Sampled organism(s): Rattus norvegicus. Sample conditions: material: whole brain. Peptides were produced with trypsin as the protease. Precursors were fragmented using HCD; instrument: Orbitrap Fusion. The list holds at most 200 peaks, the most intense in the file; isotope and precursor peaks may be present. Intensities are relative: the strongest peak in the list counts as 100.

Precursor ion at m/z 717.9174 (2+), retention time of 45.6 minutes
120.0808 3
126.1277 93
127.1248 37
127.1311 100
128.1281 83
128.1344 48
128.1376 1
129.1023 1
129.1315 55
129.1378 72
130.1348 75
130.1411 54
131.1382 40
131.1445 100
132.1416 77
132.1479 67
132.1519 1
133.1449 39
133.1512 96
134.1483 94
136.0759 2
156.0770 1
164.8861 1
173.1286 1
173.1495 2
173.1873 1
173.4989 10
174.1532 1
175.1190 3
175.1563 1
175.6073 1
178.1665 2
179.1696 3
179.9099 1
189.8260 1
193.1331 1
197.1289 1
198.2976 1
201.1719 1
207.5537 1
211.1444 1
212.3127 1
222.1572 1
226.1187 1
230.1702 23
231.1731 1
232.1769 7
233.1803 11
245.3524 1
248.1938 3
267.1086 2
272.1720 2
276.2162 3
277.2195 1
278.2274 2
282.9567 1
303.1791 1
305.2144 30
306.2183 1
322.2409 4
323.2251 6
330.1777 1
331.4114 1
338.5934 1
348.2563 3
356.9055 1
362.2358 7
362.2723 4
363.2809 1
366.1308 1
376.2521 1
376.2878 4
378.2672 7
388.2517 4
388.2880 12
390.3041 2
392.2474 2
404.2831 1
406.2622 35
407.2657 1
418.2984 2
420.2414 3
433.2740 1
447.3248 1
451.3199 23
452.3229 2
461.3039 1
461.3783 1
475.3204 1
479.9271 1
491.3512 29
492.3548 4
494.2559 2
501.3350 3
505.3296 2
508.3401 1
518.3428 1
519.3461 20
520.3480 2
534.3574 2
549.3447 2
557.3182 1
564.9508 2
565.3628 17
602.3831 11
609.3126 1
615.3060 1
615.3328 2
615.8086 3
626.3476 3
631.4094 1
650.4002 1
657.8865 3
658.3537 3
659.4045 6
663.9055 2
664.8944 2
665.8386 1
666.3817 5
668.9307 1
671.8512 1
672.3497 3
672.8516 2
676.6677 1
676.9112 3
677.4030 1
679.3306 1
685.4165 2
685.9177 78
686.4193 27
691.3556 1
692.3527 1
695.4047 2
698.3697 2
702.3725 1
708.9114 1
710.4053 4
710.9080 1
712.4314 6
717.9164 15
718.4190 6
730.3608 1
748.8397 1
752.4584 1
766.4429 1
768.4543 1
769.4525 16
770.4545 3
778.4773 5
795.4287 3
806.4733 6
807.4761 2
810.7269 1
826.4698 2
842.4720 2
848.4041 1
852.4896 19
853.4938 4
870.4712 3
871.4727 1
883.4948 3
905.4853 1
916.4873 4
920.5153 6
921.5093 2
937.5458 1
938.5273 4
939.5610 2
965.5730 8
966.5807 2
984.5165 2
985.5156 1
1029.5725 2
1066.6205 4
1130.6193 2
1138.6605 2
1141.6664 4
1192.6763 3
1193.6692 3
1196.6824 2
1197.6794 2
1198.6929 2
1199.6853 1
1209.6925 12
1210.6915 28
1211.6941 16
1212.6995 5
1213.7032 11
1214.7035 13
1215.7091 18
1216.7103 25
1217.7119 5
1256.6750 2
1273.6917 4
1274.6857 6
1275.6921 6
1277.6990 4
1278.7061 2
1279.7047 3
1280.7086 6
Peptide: [+304.2071]-TIM[+15.9949]GFNK[+304.2071] - very high, 99%
Chemical formula: C52[13C]14H109N11[15N]4O17S; Theoretical neutral mass: 1433.8198 Da; Intensity explained: 77%; Backbone bonds with an ion: 6 of 6; Source protein: Very-long-chain 3-oxoacyl-CoA reductase (Hsd17b12, Q6P7R8); Residues: 293-299; Precursor neutral mass: 1433.820 Da
Fragment annotation: imm. F at 120.0808, reporter at 126.1277, reporter at 127.1248, reporter at 127.1311, reporter at 128.1281, reporter at 128.1344, reporter at 128.1376, reporter at 129.1315, reporter at 129.1378, reporter at 130.1348, reporter at 130.1411, reporter at 131.1382, reporter at 131.1445, reporter at 132.1416, reporter at 132.1479, reporter at 132.1519, reporter at 133.1449, reporter at 133.1512, reporter at 134.1483, intact tag at 305.2144, intact tag 13C at 306.2183, a1 at 378.2672, b1 at 406.2622, b1 13C at 407.2657, y1 at 451.3199, y1 13C at 452.3229, a2 at 491.3512, a2 13C at 492.3548, b2-H2O at 501.3350, b2 at 519.3461, b2 13C at 520.3480, y2 at 565.3628, b3-CH4SO at 602.3831, b4-CH4SO at 659.4045, b3 at 666.3817, precursor-CH4SO 2+ at 685.9177, precursor-CH4SO 2+ 13C at 686.4193, y3-NH3 at 695.4047, precursor-H2O 2+ at 708.9114, y3 at 712.4314, precursor 2+ at 717.9164, precursor 2+ 13C at 718.4190, y4 at 769.4525, y4 13C at 770.4545, b5-CH4SO at 806.4733, b5-CH4SO 13C at 807.4761, a5 at 842.4720, y5-CH4SO at 852.4896, y5-CH4SO 13C at 853.4938, b5 at 870.4712, b5 13C at 871.4727, y5 at 916.4873, b6-CH4SO at 920.5153, y6-CH4SO at 965.5730, y6-CH4SO 13C at 966.5807, b6 at 984.5165, b6 13C at 985.5156, y6 at 1029.5725